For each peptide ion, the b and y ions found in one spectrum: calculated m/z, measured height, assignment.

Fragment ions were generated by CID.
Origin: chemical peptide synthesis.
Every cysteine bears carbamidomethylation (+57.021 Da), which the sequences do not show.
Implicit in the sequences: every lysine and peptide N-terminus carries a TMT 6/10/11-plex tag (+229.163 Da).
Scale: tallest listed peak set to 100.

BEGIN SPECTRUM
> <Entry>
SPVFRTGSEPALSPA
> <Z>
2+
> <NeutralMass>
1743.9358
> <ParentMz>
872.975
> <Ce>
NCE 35
  m/z (Th) norm. int. annotation
  1558.843          9        b13
  1471.811          9        b12
  1428.748         17        y14
  1358.727          4        b11
  1232.627          2        y12
  1190.637         17         b9
  1085.559          2        y11
  1061.594          2         b8
   828.410         11         y9
   816.493          3         b5
   779.925        100      b13^2
   771.388         33         y8
   736.409         51      b12^2
   714.878          2      y14^2
   684.356          4         y7
   679.867         26      b11^2
   666.351          8      y13^2
   660.392          2         b4
   644.348          4      b10^2
   595.822         20       b9^2
   555.314          5         y6
   531.301          1       b8^2
   513.323          4         b3
   414.255          1         b2
   317.202          6         b1
   274.140          1         y3
END SPECTRUM

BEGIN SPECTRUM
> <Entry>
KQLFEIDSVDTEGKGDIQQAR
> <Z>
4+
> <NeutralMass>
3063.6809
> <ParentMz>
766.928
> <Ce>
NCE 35
  m/z (Th) norm. int. annotation
  1346.244          1      b18^2
  1332.793          2         b7
  1239.637          2      y20^2
  1217.766          1         b6
  1201.685          2         y9
  1175.608          5      y19^2
  1139.649          1      b14^2
  1119.066          9      y18^2
  1104.682          3         b5
  1045.532          9      y17^2
   981.010         11      y16^2
   975.639          2         b4
   964.197         10      b20^3
   961.020          2      b13^2
   940.518          4      b19^3
   932.509         13      b12^2
   924.468         18      y15^2
   897.832          5      b18^3
   867.988         11      b11^2
   866.955         32      y14^2
   855.146          3      b17^3
   828.571          4         b3
   826.761          2      y20^3
   823.439          5      y13^2
   817.464        100      b10^2
   787.406          6         y7
   784.074          1      y19^3
   779.109          1      b15^3
   773.905          2      y12^2
   746.380         14      y18^3
   730.384          3         y6
   716.391         72      y11^2
   715.487          4         b2
   710.416         19       b8^2
   697.357          2      y17^3
   666.900         52       b7^2
   665.867          6      y10^2
   654.343          1      y16^3
   616.648         13      y15^3
   615.357         38         y5
   609.387         10       b6^2
   601.346         26       y9^2
   587.428          9         b1
   578.306          2      y14^3
   572.835          3       y8^2
   552.845         25       b5^2
   502.273          2         y4
   488.323         11       b4^2
   414.789         10       b3^2
   401.233          9       y9^3
   374.215          1         y3
   358.247          8       b2^2
   294.218          2       b1^2
END SPECTRUM

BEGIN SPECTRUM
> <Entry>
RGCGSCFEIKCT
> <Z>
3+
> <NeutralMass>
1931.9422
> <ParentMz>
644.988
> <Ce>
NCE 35
  m/z (Th) norm. int. annotation
  1296.603          2         b9
  1183.519          5         b8
  1054.476          2         b7
  1026.549          7         y6
   907.408          3         b6
   879.481         22         y5
   827.434         30      b10^2
   774.346          2      y11^2
   750.438         29         y4
   747.377          3         b5
   660.345          1         b4
   648.805          3       b9^2
   637.354         21         y3
   603.323          5         b3
   593.794          2       y7^2
   592.263        100       b8^2
   527.742         10       b7^2
   513.778         18       y6^2
   454.207         17       b6^2
   443.293          1         b2
   440.244         12       y5^2
   386.271          5         b1
   374.192          3       b5^2
   330.676          1       b4^2
   280.096          5         y2
END SPECTRUM

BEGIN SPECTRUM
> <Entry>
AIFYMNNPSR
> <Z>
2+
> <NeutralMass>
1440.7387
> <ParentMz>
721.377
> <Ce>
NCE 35
  m/z (Th) norm. int. annotation
  1267.634         20         b9
  1180.602          3         b8
  1141.546         68         y9
  1083.549         69         b7
  1028.462        100         y8
   969.507         25         b6
   881.393         51         y7
   855.464         31         b5
   724.423         12         b4
   587.290         21         y5
   571.277          4       y9^2
   561.360         54         b3
   473.247          9         y4
   414.291         49         b2
   359.669          6       y6^2
   359.204         14         y3
   301.207         50         b1
END SPECTRUM

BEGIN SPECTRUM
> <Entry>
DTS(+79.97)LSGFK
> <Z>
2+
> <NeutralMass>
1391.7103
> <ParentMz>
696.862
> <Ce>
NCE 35
  m/z (Th) norm. int. annotation
  1048.528         18         y7
  1017.449         18         b7
   947.480          6         y6
   870.381          7         b6
   813.359          6         b5
   780.482        100         y5
   726.327          2         b4
   667.398         78         y4
   613.243          4         b3
   580.366         56         y3
   523.344         18         y2
   446.245         14         b2
   376.276         31         y1
   345.197         35         b1
END SPECTRUM